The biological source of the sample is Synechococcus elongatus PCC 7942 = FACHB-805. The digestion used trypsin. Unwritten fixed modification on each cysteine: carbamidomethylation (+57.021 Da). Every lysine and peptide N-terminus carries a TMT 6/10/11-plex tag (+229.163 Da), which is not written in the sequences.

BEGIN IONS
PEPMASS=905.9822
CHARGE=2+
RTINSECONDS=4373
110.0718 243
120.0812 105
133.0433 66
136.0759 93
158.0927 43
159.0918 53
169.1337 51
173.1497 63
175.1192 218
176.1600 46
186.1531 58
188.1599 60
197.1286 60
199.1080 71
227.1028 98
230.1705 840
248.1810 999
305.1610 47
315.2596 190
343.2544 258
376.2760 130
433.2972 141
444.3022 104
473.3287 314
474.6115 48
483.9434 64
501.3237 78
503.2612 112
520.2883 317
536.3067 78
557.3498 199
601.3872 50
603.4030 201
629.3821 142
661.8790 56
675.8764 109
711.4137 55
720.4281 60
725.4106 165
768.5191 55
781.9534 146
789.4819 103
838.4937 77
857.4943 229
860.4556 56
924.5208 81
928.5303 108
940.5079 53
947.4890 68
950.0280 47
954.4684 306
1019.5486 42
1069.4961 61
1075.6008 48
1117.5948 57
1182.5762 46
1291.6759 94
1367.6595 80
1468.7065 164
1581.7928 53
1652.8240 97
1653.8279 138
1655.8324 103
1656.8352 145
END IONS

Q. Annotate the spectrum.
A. 175.12 -> y1, 520.29 -> y4, 954.47 -> y8, 1069.50 -> y9, 1182.58 -> y10, 1367.66 -> y12, 1468.71 -> y13, 343.25 -> b1, 444.30 -> b2, 501.32 -> b3, 629.38 -> b4, 857.49 -> b6, 928.53 -> b7, 1075.60 -> b8, 1291.68 -> b10, 158.09 -> y1-NH3, 305.16 -> y2-NH3, 503.26 -> y4-NH3, 315.26 -> a1, 473.33 -> a3, 601.39 -> a4, 120.08 -> imm. F, 230.17 -> cleaved tag

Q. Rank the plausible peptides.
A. LTGQLDAFSEPTFR
How sure: 99%